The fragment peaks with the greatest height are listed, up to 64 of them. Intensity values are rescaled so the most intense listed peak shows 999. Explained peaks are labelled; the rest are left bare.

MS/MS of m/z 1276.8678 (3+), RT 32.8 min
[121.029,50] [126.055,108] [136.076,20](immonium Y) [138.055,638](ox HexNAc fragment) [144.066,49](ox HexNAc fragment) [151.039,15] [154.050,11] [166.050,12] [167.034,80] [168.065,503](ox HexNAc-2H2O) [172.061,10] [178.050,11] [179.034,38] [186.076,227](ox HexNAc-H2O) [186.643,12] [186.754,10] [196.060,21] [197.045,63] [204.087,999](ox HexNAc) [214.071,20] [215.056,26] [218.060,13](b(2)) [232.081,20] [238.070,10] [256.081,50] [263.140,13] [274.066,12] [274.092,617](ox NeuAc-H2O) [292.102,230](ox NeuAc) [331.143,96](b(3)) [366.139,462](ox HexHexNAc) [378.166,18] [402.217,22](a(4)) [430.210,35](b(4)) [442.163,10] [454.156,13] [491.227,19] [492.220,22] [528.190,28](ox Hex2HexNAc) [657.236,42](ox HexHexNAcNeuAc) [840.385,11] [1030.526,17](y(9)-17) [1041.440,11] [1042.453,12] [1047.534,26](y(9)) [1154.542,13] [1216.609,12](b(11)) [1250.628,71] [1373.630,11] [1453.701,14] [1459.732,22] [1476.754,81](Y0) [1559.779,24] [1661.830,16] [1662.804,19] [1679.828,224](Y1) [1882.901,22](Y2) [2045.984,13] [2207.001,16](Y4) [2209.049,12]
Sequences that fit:
* C[Carbamidomethyl]GLVPVLAENYNK, glycosylated (about 2352 Da of glycan, composition uncertain), probability 90%
Measured neutral mass: 3827.582 Da

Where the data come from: Species: Homo sapiens. Enzyme used for proteolysis: trypsin. The fragmentation method was HCD, and the measurements were made on Q Exactive HF.